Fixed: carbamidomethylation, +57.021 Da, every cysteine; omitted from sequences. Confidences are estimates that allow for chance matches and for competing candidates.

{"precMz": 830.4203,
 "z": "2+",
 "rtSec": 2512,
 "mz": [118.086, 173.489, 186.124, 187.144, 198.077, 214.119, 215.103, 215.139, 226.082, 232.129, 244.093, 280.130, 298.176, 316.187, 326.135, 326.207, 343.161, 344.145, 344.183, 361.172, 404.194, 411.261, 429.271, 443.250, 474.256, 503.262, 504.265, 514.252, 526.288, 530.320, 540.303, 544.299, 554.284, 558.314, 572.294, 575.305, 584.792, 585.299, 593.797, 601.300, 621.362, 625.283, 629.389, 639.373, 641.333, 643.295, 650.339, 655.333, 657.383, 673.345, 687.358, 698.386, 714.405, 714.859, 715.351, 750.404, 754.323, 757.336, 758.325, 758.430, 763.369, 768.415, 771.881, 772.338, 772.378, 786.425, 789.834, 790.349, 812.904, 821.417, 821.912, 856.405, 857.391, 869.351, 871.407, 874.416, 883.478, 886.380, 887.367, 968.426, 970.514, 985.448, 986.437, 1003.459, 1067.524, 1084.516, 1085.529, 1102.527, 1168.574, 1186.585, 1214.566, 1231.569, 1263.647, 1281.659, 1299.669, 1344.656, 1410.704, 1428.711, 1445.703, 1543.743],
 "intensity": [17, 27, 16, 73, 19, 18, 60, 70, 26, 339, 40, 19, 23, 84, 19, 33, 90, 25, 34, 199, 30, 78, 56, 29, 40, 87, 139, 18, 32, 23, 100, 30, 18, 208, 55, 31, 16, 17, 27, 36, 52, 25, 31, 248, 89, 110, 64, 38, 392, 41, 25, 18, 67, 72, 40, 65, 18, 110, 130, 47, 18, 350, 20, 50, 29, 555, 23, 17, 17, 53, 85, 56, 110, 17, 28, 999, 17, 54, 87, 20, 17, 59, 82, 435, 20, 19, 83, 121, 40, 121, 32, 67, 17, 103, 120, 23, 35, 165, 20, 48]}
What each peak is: {"y1+": 118.086, "y2+": 232.129, "y3+": 361.172, "y4+": 474.256, "y5+": 575.305, "y8+": 874.416, "y9+": 1003.459, "y10+": 1102.527, "y11+": 1231.569, "y12+": 1344.656, "y13+": 1445.703, "b2+": 215.139, "b3+": 316.187, "b4+": 429.271, "b5+": 558.314, "b6+": 657.383, "b7+": 786.425, "b8+": 883.478, "b9+": 970.514, "b10+": 1085.529, "b11+": 1186.585, "b12+": 1299.669, "b13+": 1428.711, "y2-H2O+": 214.119, "y2-NH3+": 215.103, "y3-H2O+": 343.161, "y3-NH3+": 344.145, "y8-H2O+": 856.405, "y8-NH3+": 857.391, "y9-H2O+": 985.448, "y9-NH3+": 986.437, "y10-H2O+": 1084.516, "b3-H2O+": 298.176, "b4-H2O+": 411.261, "b5-H2O+": 540.303, "b6-H2O+": 639.373, "b7-H2O+": 768.415, "b10-H2O+": 1067.524, "b11-H2O+": 1168.574, "b12-H2O+": 1281.659, "b13-H2O+": 1410.704, "a2+": 187.144, "a5+": 530.320, "a6+": 629.389, "a7+": 758.430, "p-H2O++": 821.417, "p-NH3++": 821.912, "internal EN-H2O": 226.082, "internal EN": 244.093, "internal TLE": 344.183, "internal TLEV": 443.250, "internal PSDTI": 514.252, "internal PSDTIE": 643.295}
Top hit: TITLEVEPSDTIENV
P(correct): 99%
Competing matches: nothing close
Formula: C71H118N16O29
Theoretical neutral mass: 1658.8251 Da
Precursor mass error: +0.6 ppm
Intensity explained: 76%
Backbone bonds with an ion: 13 of 14
Specificity: one end was not made by the enzyme
Order taken from the database: T1-I2

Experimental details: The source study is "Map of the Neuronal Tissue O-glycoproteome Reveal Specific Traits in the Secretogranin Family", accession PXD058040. The sample is from Homo sapiens. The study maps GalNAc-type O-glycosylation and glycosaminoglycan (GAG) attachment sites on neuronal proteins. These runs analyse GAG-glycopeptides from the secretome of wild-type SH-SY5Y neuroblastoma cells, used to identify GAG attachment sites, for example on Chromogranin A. Experimental condition: strain: SH-SY5Y; material: conditioned culture medium (secretome); genotype: wild type; medium: serum-free RPMI. Digestion enzyme: trypsin. Recorded with HCD fragmentation (instrument: Orbitrap Fusion).